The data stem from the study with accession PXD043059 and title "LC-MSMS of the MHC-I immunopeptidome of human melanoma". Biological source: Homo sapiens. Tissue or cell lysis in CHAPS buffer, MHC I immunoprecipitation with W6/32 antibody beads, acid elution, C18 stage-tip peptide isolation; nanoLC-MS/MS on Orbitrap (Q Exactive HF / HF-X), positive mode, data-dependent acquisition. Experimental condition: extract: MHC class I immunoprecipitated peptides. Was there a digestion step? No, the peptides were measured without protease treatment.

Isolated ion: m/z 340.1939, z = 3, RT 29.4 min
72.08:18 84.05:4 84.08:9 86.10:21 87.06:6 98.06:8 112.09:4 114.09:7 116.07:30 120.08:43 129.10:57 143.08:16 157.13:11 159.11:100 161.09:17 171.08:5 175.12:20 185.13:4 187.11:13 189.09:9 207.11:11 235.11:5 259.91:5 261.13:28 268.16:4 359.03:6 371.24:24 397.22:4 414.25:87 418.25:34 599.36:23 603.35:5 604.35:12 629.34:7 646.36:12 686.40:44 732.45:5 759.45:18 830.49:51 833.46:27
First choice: STAILDSRR (99%)
Molecular formula: C41H75N15O15
Calculated mass: 1017.5567 Da
Precursor mass error: +3.1 ppm
Cleavages seen: 4 of 8
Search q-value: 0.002
Protein: F-box only protein 32 (FBXO32, Q969P5)
Location: 110-118
Taxon: Homo sapiens
Precursor neutral mass: 1017.560 Da
Order not fixed by the main ion series: S1-T2, L5-R8
Fragment matches:
y1	175.12
y5	646.36
y6	759.45
y7	830.49
b2	189.09
y5-NH3	629.34
b2-H2O	171.08
a2	161.09
immonium L/I	86.10
immonium R-NH3	112.09